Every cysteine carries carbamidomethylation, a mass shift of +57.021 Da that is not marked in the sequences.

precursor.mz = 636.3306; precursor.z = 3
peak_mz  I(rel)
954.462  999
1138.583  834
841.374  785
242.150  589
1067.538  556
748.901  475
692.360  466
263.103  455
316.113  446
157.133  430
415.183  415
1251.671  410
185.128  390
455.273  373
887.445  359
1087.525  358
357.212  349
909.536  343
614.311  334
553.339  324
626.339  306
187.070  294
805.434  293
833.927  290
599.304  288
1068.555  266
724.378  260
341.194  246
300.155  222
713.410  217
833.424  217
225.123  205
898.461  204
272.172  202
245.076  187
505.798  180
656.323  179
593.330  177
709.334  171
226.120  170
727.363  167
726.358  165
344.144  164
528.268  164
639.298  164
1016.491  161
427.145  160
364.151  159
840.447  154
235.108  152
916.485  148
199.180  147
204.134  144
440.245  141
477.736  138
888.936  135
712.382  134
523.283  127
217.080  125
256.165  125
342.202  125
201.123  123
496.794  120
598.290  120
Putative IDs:
1) IQADEVIAILDQEQHGK (prob. 99%)
PTMs: none
Monoisotopic mass: 1905.9796 Da
Share of listed intensity explained: 44%
Cleavages seen: 10 of 16
Protein's organism: Cricetulus griseus
Measured neutral mass: 1905.970 Da
Stretches of unproven order: I1-Q2, A3-V6, E13-Q14, G16-K17
Interpreted peaks:
204.13	y2
225.12	b2-NH3
242.15	b2
316.11	int(ADE)
341.19	y3
342.20	int(EVI)
344.14	int(DEV)
415.18	int(ADEV)
477.74	y8^2+
598.29	y5
626.34	y11^2+
639.30	b6-NH3
656.32	b6
726.36	y6
833.42	y15^2+
833.93	y15^2+ isotope
840.45	b8
841.37	y7
888.94	y16-NH3^2+
954.46	y8
1067.54	y9
1138.58	y10
1251.67	y11

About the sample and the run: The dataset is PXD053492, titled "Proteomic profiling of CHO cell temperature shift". The sample analysed here came from Cricetulus griseus. Sample conditions: strain: CHO-K1 (monoclonal antibody producing); material: cells; medium: SFM-II; treatment: temperature shift to 31 °C. Proteins were subjected to digestion with trypsin. Which instrument and fragmentation? Orbitrap Eclipse and HCD.